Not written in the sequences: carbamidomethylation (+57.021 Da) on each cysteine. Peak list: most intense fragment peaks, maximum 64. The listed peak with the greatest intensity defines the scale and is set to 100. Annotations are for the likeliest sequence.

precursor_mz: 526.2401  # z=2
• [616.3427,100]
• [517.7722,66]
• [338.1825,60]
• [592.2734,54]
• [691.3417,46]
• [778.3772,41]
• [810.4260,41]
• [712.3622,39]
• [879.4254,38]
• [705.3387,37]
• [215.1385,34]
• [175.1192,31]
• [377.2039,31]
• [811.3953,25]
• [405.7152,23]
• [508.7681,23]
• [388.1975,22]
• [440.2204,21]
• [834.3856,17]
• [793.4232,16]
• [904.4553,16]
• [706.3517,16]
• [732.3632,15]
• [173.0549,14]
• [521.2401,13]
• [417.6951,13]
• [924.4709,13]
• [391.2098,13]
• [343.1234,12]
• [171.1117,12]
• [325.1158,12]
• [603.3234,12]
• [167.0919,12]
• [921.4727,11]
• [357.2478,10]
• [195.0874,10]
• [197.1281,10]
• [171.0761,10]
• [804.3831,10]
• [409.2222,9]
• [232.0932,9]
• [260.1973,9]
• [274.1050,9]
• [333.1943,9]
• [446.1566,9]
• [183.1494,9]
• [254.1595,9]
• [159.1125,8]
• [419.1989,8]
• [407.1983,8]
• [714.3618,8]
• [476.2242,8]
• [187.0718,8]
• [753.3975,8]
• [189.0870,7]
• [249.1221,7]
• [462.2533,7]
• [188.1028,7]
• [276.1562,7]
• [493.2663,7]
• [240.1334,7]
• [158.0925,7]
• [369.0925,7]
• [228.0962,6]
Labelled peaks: {"276.1562": "y2", "407.1983": "y3", "521.2401": "y4", "592.2734": "y5", "691.3417": "y6", "778.3772": "y7", "879.4254": "y8", "440.2204": "y8^2+", "173.0549": "b2", "274.1050": "b3", "343.1234": "b4-18"}
Interpretation: GDTSVANMEK
Confidence in the match: secure
Not ruled out: none
Formula: C41H70N12O18S
Backbone bonds with an ion: 7 of 9
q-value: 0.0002
Cleavage: one end was not made by the enzyme
Residues whose order the peaks leave open: G1-D2, E9-K10

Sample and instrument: This one is from Aquifex aeolicus. Proteins were cut into peptides with trypsin. The instrument was Q Exactive, and the fragmentation method was HCD.